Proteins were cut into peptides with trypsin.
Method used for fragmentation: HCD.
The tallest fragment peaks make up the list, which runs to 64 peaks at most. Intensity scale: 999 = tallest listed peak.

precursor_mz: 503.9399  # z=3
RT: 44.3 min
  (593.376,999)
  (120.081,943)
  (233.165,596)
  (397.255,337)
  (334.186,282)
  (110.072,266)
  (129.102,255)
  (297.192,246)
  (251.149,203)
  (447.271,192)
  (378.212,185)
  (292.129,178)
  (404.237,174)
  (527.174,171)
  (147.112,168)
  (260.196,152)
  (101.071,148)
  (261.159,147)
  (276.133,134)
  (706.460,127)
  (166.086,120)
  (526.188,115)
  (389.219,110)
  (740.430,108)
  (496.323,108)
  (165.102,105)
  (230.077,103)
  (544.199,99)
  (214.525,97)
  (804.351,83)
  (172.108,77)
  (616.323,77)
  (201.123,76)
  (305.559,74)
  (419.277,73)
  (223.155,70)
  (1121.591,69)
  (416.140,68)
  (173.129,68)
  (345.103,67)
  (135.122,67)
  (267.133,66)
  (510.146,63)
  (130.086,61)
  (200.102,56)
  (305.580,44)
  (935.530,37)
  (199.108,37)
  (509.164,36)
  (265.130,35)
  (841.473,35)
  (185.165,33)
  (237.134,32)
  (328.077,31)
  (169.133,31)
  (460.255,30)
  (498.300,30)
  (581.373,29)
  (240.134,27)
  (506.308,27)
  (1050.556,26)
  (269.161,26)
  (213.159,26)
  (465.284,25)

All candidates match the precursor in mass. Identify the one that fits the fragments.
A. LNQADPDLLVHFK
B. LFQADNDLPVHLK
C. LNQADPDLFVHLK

Option B.

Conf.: 99%
Assigned peaks:
y1: 147.112
y2: 260.196
y3: 397.255
y4: 496.323
y5: 593.376
y5(2+): 297.192
y6: 706.460
y8: 935.530
y9: 1050.556
y10: 1121.591
b2: 261.159
b3: 389.219
b4: 460.255
b7: 804.351
y1-H2O: 129.102
y1-NH3: 130.086
y11-H2O(2+): 616.323
a2: 233.165
internal-QA-CO: 172.108
internal-QA: 200.102
internal-HL-CO: 223.155
internal-DN: 230.077
internal-VH: 237.134
internal-HL: 251.149
internal-FQ: 276.133
internal-PVH: 334.186
internal-DND: 345.103
internal-ADND: 416.140
internal-LPVH: 447.271
Q immonium: 101.071
H immonium: 110.072
F immonium: 120.081